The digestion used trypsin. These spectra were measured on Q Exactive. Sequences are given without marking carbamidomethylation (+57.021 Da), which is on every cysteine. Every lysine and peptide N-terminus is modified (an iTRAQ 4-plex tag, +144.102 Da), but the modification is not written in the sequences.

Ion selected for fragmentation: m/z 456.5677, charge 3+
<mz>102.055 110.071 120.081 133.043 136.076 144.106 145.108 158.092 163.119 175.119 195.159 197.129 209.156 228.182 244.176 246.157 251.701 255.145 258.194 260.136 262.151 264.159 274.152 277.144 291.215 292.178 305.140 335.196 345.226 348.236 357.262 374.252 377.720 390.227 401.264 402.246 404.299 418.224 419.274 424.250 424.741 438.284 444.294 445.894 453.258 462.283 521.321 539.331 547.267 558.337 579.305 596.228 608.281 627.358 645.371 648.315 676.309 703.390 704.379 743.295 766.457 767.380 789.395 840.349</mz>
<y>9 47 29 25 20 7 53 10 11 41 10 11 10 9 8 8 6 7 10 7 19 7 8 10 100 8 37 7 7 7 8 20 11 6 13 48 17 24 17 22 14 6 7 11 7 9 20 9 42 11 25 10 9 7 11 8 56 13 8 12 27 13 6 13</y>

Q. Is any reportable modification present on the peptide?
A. Nope.

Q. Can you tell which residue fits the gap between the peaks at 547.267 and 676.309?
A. Gap: 129.042 | Match: glutamate (E) | Residue mass: 129.043

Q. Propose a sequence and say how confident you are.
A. CIEELCQK
Conf.: 0.99
Not ruled out: none found

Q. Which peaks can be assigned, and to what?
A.
y1	291.215
b4	676.309
whole tag	145.108
y2-NH3	402.246
b3	547.267
b1	305.140
y3	579.305
imm. C(cam)	133.043
b2	418.224
y2	419.274
y2-H2O	401.264
a1	277.144
imm. E	102.055
a4	648.315
b5	789.395
a2	390.227

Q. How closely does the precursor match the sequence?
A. The theoretical m/z is 456.5682, which gives an error of -1.1 ppm.

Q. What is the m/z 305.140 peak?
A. It is b1 at m/z 305.140: the first residue (C), charge 1+.

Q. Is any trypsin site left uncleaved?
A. The peptide contains none.

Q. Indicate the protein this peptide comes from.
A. Microtubule nucleation factor SSNA1 (Ssna1, Q9JJ94), residues 18 to 25.